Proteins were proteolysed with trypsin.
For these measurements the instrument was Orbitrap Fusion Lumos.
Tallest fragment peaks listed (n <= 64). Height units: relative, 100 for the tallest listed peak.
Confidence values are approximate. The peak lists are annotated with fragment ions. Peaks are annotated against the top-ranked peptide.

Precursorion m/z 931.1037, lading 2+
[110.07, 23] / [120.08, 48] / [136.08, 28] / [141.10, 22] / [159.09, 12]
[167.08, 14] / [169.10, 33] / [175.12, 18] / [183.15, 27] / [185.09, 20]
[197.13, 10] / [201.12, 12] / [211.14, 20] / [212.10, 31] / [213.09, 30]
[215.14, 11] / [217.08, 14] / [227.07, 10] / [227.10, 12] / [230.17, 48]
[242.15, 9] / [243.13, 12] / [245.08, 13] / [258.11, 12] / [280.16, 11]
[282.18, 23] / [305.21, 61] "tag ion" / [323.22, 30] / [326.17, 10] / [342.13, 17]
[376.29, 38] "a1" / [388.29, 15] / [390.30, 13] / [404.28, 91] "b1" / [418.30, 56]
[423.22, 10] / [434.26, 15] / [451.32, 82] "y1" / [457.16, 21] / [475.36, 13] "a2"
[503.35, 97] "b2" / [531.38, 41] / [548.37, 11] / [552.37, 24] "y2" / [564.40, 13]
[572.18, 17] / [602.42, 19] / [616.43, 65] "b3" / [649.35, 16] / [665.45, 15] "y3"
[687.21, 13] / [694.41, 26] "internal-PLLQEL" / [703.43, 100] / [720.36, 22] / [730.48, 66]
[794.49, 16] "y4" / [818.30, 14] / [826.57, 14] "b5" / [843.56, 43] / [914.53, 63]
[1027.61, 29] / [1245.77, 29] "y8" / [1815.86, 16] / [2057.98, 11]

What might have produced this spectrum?
(+304.21)-VVIPLLQELTK(+304.21)
Estimated confidence: firm, 99%

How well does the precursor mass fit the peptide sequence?
Theoretical m/z = 931.1045, thus error = -0.9 ppm.

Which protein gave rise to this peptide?
WD repeat-containing protein 43 (Wdr43, Q6ZQL4), residues 499 to 509.

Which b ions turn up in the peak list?
b1, b2, b3 and b5.

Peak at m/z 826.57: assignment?
m/z 826.57: b5, the first 5 residues (VVIPL), charge 1+.